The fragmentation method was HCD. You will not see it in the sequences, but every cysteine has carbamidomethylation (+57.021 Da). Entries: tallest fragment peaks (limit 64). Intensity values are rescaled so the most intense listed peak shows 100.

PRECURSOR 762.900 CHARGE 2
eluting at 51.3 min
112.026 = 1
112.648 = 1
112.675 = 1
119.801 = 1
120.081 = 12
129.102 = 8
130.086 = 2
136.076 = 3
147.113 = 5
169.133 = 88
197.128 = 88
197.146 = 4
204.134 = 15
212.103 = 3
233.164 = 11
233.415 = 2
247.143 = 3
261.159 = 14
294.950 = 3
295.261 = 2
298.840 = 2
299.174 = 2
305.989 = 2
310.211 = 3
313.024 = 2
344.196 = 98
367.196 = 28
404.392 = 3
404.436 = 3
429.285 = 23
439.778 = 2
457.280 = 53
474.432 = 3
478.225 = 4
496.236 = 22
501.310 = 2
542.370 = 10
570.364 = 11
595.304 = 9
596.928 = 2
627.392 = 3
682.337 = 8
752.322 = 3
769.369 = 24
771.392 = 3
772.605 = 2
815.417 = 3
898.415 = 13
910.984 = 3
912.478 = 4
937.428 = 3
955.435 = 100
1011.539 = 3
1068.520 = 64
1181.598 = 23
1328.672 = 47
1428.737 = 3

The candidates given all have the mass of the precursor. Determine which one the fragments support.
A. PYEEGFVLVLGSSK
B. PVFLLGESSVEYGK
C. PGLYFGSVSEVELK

Answer: B
Matched b and y ions by option: 1 for A, 18 for B and 1 for C.

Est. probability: 99%
Annotated peaks: 955.44 is y9, 344.20 is b3, 169.13 is a2, 197.13 is b2, 1068.52 is y10, 457.28 is b4, 1328.67 is y12, 367.20 is y3, 769.37 is y7, 1181.60 is y11, 429.29 is a4, 496.24 is y4, 204.13 is y2, 261.16 is internal FL, 898.42 is y8, 120.08 is imm(F), 233.16 is internal FL-CO, 570.36 is b5, 542.37 is a5, 595.30 is y5, 682.34 is y6, 129.10 is y1-H2O, 147.11 is y1, 478.23 is y9++, 912.48 is b9-H2O, 937.43 is y9-H2O, 1011.54 is b10-H2O, 136.08 is imm(Y), 247.14 is internal VF, 627.39 is b6, 130.09 is y1-NH3